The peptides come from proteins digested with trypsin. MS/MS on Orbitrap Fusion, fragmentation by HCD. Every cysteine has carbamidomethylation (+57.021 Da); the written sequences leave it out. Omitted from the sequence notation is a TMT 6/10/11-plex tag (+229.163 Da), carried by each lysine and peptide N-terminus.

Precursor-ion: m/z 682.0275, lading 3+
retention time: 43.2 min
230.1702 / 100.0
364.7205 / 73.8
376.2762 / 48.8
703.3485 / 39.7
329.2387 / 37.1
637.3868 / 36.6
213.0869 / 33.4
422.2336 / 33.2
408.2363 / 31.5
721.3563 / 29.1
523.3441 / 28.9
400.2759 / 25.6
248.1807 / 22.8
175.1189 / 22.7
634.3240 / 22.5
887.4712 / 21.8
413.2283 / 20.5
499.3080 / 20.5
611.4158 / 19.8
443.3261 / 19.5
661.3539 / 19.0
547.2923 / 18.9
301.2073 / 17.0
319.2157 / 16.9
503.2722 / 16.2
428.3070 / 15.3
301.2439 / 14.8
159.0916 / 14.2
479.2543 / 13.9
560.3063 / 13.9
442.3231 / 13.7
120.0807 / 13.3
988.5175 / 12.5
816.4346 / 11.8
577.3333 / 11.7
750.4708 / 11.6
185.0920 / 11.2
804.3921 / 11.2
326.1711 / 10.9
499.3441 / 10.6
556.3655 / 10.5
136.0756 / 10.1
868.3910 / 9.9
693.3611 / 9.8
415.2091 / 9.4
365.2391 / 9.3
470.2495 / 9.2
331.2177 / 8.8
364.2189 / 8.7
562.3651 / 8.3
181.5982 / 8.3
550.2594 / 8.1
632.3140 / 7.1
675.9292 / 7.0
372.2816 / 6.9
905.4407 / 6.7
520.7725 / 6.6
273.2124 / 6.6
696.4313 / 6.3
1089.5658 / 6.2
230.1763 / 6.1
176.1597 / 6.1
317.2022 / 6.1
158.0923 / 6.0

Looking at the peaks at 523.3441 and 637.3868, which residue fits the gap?
The residue matching the gap of 114.0427 is asparagine (N), residue mass 114.0429.

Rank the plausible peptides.
STESSM[+15.9949]TPDLLNFK
Match confidence: 0.99

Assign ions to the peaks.
120.0807 imm(F), 230.1702 tag ion, 317.2022 b1, 326.1711 internal PDL, 376.2762 y1, 523.3441 y2, 547.2923 b3, 634.3240 b4, 637.3868 y3, 693.3611 a5, 703.3485 b5-H2O, 721.3563 b5, 750.4708 y4, 804.3921 b6-CH4SO, 868.3910 b6, 905.4407 b7-CH4SO